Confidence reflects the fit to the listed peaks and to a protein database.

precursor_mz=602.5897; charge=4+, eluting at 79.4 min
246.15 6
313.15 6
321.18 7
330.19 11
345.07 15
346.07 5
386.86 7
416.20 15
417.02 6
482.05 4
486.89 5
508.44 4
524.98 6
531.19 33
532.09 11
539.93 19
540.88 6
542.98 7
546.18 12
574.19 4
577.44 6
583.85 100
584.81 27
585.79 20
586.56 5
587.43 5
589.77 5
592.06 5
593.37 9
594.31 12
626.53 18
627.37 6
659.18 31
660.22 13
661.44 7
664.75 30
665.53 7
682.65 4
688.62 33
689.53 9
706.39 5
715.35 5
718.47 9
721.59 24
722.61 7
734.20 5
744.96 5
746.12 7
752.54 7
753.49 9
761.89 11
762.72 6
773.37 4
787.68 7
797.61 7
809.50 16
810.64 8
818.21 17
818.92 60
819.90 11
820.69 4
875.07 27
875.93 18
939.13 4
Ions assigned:
246.15: y2
330.19: y6^2
345.07: y3
416.20: y4
531.19: y5
532.09: y5 13C
546.18: b14^3
583.85: b15^3
626.53: b16^3
659.18: y6
660.22: y6 13C
664.75: b17^3
688.62: b18^3
718.47: b12^2
721.59: y13^2 or b19^3
761.89: b13^2
809.50: b14-H2O^2
818.92: b14^2
875.07: b15^2
939.13: b16^2
Candidate: KLLEPFTHDQLLSLLQDAVAR (firm)
Modifications: none; Intensity explained: 58%; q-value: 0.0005; Order not shown by the fragments: K1-L12, A20-R21

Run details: The digesting enzyme was trypsin. Dissociation method: CID. Expect fragment mass errors of up to 0.5 m/z.